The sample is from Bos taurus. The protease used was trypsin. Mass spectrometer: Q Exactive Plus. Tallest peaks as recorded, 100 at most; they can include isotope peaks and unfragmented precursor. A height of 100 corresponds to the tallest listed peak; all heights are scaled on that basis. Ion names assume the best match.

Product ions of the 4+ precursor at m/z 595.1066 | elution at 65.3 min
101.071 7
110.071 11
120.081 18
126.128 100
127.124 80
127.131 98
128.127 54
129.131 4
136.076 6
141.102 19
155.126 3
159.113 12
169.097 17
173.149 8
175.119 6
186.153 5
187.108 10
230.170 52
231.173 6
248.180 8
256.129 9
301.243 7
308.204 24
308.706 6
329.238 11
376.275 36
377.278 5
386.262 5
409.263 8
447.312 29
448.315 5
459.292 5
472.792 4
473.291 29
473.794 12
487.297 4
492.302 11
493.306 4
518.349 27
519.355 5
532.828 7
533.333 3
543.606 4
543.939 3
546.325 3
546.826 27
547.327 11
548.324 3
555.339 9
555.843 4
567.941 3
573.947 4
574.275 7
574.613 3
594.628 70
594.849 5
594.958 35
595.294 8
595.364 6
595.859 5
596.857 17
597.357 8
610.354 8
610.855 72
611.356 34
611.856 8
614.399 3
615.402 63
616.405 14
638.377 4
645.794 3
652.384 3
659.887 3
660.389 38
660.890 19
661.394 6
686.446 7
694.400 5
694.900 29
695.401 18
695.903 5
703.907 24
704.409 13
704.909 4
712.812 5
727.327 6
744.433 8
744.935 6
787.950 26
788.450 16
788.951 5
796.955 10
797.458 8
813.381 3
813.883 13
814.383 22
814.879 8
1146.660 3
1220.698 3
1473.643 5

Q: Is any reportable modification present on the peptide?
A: The answer is yes: a TMT 6/10/11-plex tag on the N-terminus, a TMT 6/10/11-plex tag on K1 and a TMT 6/10/11-plex tag on K16.

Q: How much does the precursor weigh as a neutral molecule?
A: 2376.397 Da; that is (m/z − 1.00728) times 4.

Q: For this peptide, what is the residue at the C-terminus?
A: Lysine, symbol K.

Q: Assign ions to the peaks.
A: y1 (376.275), y2 (447.312), y3 (518.349), y4 (615.402), y4^2+ (308.204), b3^2+ (409.263), b4^2+ (473.291), b5^2+ (546.826), b6 (1220.698), b6^2+ (610.855), b7^2+ (660.389), b8^2+ (703.907), b10^2+ (796.955), b8-H2O^2+ (694.900), b9-H2O^2+ (744.433), b10-H2O^2+ (787.950), int AP-CO (141.102), int VS-CO (159.113), int AP (169.097), int VS (187.108), imm. Q (101.071), imm. F (120.081), tag ion (230.170), tag reporter (126.128), tag reporter (127.124), tag reporter (127.131), tag reporter (128.127), tag reporter (129.131), tag ion isotope (231.173), y4^2+ isotope (308.706), y1 isotope (377.278), y2 isotope (448.315), b4^2+ isotope (473.794), y3 isotope (519.355), b5^2+ isotope (547.327), b6^2+ isotope (611.356), b6^2+ 2nd isotope (611.856), y4 isotope (616.405), b7^2+ isotope (660.890), b7^2+ 2nd isotope (661.394), b8-H2O^2+ isotope (695.401), b8-H2O^2+ 2nd isotope (695.903), b8^2+ isotope (704.409), b8^2+ 2nd isotope (704.909), b9-H2O^2+ isotope (744.935), b10-H2O^2+ isotope (788.450), b10-H2O^2+ 2nd isotope (788.951), b10^2+ isotope (797.458)

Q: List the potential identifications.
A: [TMT6plex]-K[TMT6plex]TEQFQVSVSVAPAAK[TMT6plex] - 99%

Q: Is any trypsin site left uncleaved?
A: The peptide has 1, after K1.

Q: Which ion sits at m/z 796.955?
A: The m/z 796.955 peak is b10^2+, meaning the first 10 residues (KTEQFQVSVS), charge 2+.

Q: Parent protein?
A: Inter-alpha-trypsin inhibitor heavy chain H4 (ITIH4, Q3T052), residues 125 to 140.